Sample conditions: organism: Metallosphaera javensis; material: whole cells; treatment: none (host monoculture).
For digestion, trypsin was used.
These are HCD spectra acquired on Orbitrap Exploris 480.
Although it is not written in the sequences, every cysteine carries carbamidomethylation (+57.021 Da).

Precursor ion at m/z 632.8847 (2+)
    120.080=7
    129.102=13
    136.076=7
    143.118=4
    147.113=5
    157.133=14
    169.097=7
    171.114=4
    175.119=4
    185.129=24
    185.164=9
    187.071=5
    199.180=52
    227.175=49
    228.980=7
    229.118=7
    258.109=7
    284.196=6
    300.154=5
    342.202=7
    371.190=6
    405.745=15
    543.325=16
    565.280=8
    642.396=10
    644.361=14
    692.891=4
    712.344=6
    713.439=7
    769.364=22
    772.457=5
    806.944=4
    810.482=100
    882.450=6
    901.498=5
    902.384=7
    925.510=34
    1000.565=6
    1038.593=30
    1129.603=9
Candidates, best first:
* ILIDPAVSLAPR - 0.99
Molecular formula: C58H101N15O16
Explained intensity: 61%
Precursor neutral mass: 1263.755 Da
Annotated peaks: 143.12 -> AV-CO internal, 169.10 -> PA internal, 171.11 -> AV internal, 175.12 -> y1, 199.18 -> a2, 227.18 -> b2, 229.12 -> ID internal, 342.20 -> LID internal, 405.75 -> y8++, 543.33 -> y5, 642.40 -> y6, 810.48 -> y8, 925.51 -> y9, 1038.59 -> y10
Probably co-isolated: IAVLDAALEVEKPEISAK, charge 3, m/z 632.69; its peaks: 147.11 -> y1, 185.13 -> b2, 284.20 -> b3, 644.36 -> y6, 772.46 -> y7, 901.50 -> y8, 1000.57 -> y9, 1129.60 -> y10